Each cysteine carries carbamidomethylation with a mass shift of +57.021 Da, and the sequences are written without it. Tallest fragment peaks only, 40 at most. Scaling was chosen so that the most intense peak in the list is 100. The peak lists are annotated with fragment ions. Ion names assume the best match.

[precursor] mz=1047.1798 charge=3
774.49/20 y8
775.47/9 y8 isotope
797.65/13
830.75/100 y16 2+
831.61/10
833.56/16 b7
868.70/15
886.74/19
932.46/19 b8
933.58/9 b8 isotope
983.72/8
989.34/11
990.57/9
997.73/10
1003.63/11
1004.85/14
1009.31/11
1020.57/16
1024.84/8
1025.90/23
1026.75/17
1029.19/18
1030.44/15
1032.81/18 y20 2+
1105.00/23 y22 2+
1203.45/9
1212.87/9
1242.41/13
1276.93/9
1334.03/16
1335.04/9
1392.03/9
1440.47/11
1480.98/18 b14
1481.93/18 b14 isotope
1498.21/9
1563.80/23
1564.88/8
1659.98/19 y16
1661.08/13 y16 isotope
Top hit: [Delta:H(2)C(2)]-AENYSLEVGSGSFIPGFEDQLVGLEAGAEK (very low)

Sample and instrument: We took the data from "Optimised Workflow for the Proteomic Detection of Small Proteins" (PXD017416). Organism(s): Bacillus subtilis subsp. subtilis str. 168. Conditions of this sample: strain: 168 trp+; material: cells (intracellular proteins); extract: Lys-C digest; method: LTQ Orbitrap Elite, CID. Precursor fragmentation: CID. MS2 resolution: low (0.5 m/z tolerance).